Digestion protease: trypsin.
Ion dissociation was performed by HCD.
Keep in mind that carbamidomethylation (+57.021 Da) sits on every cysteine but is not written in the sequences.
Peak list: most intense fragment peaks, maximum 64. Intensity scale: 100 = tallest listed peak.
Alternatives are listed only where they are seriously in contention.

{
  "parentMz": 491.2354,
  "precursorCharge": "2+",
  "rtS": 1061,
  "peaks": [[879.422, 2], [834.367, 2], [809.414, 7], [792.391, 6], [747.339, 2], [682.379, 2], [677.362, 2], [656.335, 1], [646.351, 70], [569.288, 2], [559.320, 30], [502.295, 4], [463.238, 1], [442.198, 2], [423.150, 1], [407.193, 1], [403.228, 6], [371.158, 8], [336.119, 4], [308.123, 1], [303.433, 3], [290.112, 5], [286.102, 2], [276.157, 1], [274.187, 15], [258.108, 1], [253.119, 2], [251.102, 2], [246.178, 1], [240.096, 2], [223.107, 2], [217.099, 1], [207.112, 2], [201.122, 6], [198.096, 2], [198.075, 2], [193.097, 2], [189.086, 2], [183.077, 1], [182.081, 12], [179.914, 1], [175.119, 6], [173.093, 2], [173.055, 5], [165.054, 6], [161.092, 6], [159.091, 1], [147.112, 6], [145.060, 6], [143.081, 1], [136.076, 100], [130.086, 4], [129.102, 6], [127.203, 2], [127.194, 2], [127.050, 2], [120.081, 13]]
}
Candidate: DGYSGVEVR - confident, 99%
PTMs: none; Chemical formula: C41H64N12O16; Cleavages seen: 7 of 8; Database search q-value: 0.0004; Organism: Stylophora pistillata
Peak identities: 136.076 (Y immonium), 145.060 (a2), 173.055 (b2), 175.119 (y1), 223.107 (internal-YS-CO), 251.102 (internal-YS), 274.187 (y2), 308.123 (a3), 336.119 (b3), 403.228 (y3), 407.193 (internal-YSGV), 423.150 (b4), 502.295 (y4), 559.320 (y5), 646.351 (y6), 792.391 (y7-NH3), 809.414 (y7)